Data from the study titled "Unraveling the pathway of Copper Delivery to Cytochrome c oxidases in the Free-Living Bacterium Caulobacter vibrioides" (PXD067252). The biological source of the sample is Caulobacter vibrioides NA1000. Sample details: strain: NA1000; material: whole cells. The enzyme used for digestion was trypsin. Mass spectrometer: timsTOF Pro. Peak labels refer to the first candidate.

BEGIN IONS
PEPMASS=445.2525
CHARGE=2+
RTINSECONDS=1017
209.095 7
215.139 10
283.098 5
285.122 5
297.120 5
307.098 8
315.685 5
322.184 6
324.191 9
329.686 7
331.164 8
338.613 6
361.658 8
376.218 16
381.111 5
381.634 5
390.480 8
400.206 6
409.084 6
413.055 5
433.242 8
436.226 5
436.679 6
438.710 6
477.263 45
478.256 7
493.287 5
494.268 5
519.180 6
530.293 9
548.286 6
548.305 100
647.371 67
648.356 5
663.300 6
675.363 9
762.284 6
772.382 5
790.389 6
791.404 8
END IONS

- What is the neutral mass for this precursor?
  888.490 Da; that is (m/z − 1.00728) times 2.

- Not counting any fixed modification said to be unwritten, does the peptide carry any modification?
  None to report.

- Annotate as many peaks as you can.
  376.218,y4
477.263,y5
548.305,y6
647.371,y7
324.191,y7++
530.293,y6-H2O
215.139,a2

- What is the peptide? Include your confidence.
    EIVATTGAK [secure]

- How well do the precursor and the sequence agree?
  From the calculated m/z, 445.2531, an error of -1.3 ppm follows.

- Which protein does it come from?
  Polyribonucleotide nucleotidyltransferase (pnp, B8GWZ0), residues 580 to 588.